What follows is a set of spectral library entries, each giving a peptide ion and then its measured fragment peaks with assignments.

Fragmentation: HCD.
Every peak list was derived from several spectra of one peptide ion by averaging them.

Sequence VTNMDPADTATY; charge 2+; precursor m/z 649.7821
136.076: 24 immonium Y
148.126: 2
165.055: 13
173.092: 7 int TA
173.129: 8 a2+
182.081: 99 y1+
201.123: 21 b2+
216.097: 3 int TN
246.090: 7 int NM
265.119: 2 y2-H2O+
283.128: 100 y2+
297.155: 11 b3-H2O+
315.165: 13 b3+
354.163: 3 y3+
361.116: 11 int NMD
370.208: 5
385.172: 3 int PADT
389.166: 3 int DTAT
437.202: 3 y4-H2O+
446.205: 8 b4+
455.207: 2 y4+
464.193: 3
464.703: 3
473.201: 4
499.717: 23
508.719: 10
539.244: 3
540.719: 4
550.235: 3
550.741: 3
559.244: 9
559.743: 11
561.234: 47 b5+
563.229: 7
570.232: 3 y5+
623.271: 3 y6-H2O+
632.773: 2
633.276: 3
640.777: 15 prec-H2O++
641.280: 18 y6+
651.823: 31
652.117: 8
672.278: 3
712.303: 2 b7-NH3+
720.321: 14 y7-H2O+
729.319: 3 b7+
738.329: 36 y7+
745.281: 3
835.343: 10 y8-H2O+
844.344: 4 b8+
853.357: 3 y8+
859.921: 3
917.353: 3
945.386: 9 b9+
998.416: 7 b10-H2O+
999.404: 11 b10-NH3+
1016.437: 22 b10+
1018.426: 12
1080.422: 4 y10-H2O+
1082.437: 3
1099.458: 8 b11-H2O+
1100.460: 11 b11-NH3+
1101.440: 4
1117.477: 11 b11+
Reliability: 99%

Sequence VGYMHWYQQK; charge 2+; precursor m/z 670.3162
101.071: 28 immonium Q
104.053: 4 immonium M
106.811: 3
110.071: 49 immonium H
112.136: 4
129.065: 4
129.102: 56 a2+
130.086: 29 y1-NH3+
136.066: 3
136.076: 100 immonium Y
147.113: 25 y1+
157.097: 13 b2+
159.092: 3 immonium W
164.118: 6
173.092: 6
181.518: 3
185.194: 3
193.097: 5
239.114: 3
239.149: 3
240.134: 11
241.112: 5 int MH-CO
249.134: 5
257.161: 24 y2-H2O+
258.144: 18 y2-NH3+
264.628: 3
269.106: 20 int MH
275.170: 12 y2+
292.128: 5 int YQ
296.149: 11 int HW-CO
315.608: 3
320.160: 20 b3+
322.154: 5
324.145: 21 int HW
368.194: 5
385.218: 4 y3-H2O+
386.202: 12 y3-NH3+
403.233: 4 y3+
412.194: 5
432.171: 3 int YMH
445.218: 14 y6++
455.190: 5 int MHW
461.194: 5
469.195: 3 b7++
489.191: 6 int GYMH
560.259: 6 a5+
566.294: 22 y4+
588.258: 13 b5+
615.265: 4 int HWYQ
620.780: 5 y9++
735.333: 4 y5-NH3+
746.325: 4
752.367: 24 y5+
774.338: 13 b6+
889.427: 12 y6+
966.376: 5
990.298: 4
1000.542: 4
1020.459: 4 y7+
1065.466: 4 b8+
Reliability: 99%

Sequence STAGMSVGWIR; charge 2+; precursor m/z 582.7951
143.081: 15
159.091: 16 immonium W
161.092: 18 a2+
170.969: 7
171.075: 83 b2-H2O+
175.118: 17 y1+
175.945: 7
189.086: 19 b2+
227.103: 8
242.111: 33 b3-H2O+
271.175: 24 y2-NH3+
272.173: 11
288.202: 9 y2+
474.283: 10 y3+
476.485: 11
479.337: 10
511.873: 11
514.275: 16 y4-NH3+
524.435: 12
531.302: 71 y4+
611.006: 12
630.369: 21 y5+
645.726: 11
717.403: 70 y6+
760.592: 12
848.442: 44 y7+
905.460: 100 y8+
976.500: 82 y9+
Reliability: 99%

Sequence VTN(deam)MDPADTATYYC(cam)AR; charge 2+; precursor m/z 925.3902
173.128: 5 a2+
175.119: 4 y1+
201.069: 1
201.123: 8 b2+
219.080: 15 int N(deam)M-CO
239.137: 2
246.090: 2
246.156: 12 y2+
247.074: 2 int N(deam)M
284.124: 4 int DPA
315.166: 1
348.121: 3 int TN(deam)M
361.115: 2
362.101: 23 int N(deam)MD
370.208: 2
371.192: 4
399.152: 3 int DPAD
406.186: 15 y3+
419.195: 2 a4+
429.178: 2 b4-H2O+
445.139: 4
447.189: 7 b4+
462.164: 2
463.147: 11 int TN(deam)MD
473.137: 2
516.215: 2
544.207: 12 b5-H2O+
561.231: 7
562.218: 34 b5+
569.249: 23 y4+
571.241: 1
635.778: 5 y11-H2O++
644.784: 29 y11++
693.293: 2 y12-H2O++
702.299: 15 y12++
730.311: 6 b7+
732.313: 14 y5+
746.265: 3
816.330: 3 y6-NH3+
817.316: 2
825.333: 16 y14++
833.359: 17 y6+
845.332: 9 b8+
875.855: 21 y15++
904.404: 16 y7+
907.378: 2
916.383: 14 prec-H2O++
928.381: 1 b9-H2O+
946.364: 1
1005.445: 22 y8+
1017.404: 2
1118.461: 3 b11+
1120.474: 19 y9+
1191.515: 5 y10+
1263.526: 2 b12-H2O+
1270.555: 3 y11-H2O+
1281.527: 1 b12+
1288.562: 100 y11+
1403.592: 32 y12+
1405.575: 6
1426.588: 1 b13-H2O+
1444.582: 2 b13+
1534.641: 1 y13+
1649.648: 7 y14+
Reliability: 99%